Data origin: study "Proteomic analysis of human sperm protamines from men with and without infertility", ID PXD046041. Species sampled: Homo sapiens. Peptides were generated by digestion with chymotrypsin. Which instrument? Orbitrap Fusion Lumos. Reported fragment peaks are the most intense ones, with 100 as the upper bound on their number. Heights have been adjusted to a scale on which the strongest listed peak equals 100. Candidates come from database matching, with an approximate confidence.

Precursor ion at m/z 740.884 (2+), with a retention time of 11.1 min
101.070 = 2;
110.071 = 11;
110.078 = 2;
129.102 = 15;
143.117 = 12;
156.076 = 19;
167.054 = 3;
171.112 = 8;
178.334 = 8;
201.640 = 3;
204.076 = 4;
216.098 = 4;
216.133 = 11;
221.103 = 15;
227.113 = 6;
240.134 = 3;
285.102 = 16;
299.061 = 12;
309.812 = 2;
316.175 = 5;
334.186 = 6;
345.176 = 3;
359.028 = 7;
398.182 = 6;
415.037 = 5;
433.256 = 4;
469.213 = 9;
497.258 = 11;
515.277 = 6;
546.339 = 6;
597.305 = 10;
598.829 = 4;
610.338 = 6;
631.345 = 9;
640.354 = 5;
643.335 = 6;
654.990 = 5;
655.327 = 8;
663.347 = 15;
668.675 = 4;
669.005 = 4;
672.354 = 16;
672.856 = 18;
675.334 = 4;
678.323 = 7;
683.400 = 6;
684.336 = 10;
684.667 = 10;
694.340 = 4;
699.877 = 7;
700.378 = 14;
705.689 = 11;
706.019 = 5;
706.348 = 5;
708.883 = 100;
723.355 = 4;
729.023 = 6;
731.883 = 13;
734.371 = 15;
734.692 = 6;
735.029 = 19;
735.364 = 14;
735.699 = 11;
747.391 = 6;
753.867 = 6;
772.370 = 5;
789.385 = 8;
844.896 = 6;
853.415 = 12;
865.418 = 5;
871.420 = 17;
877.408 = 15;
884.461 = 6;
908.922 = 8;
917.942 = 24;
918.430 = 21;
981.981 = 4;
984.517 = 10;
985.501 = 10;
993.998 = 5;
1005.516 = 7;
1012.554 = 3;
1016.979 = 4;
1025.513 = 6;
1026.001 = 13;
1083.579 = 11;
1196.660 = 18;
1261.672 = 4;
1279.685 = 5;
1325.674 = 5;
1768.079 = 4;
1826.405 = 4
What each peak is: 156.076 y1 +H | 227.113 y2 +A | 469.213 y5 +GGQ | 597.305 y6 +K | 734.371 y7 +H | 871.420 y8 +H | 984.517 y9 +I | 1083.579 y10 +V | 1196.660 y11 +I | 598.829 y11^2 | 672.354 y12^2 +M[Oxidation] | 285.102 b2 +HM[Oxidation] | 398.182 b3 +I | 497.258 b4 +V | 610.338 b5 +I | 747.391 b6 +H | 884.461 b7 +H | 1012.554 b8 +K | 1325.674 b12 | 663.347 b12^2 | 640.354 y12-CH4SO^2 | 221.103 b2-CH4SO | 334.186 b3-CH4SO | 433.256 b4-CH4SO | 546.339 b5-CH4SO | 683.400 b6-CH4SO | 708.883 parent-CH4SO^2 | 731.883 parent-H2O^2 | 101.070 imm. Q | 110.071 imm. H | 672.856 y12^2+i
Peptide candidates:
1) HM[Oxidation]IVIHHKGGQAH (prob. 95%)
Modifications: oxidation on M2
Explained intensity: 46%
Backbone bonds with an ion: 10 of 12
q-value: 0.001
Protein match: Semenogelin-2 (SEMG2, Q02383)
Residues: 124-136
Protein's organism: Homo sapiens
Stretches of unproven order: G9-Q11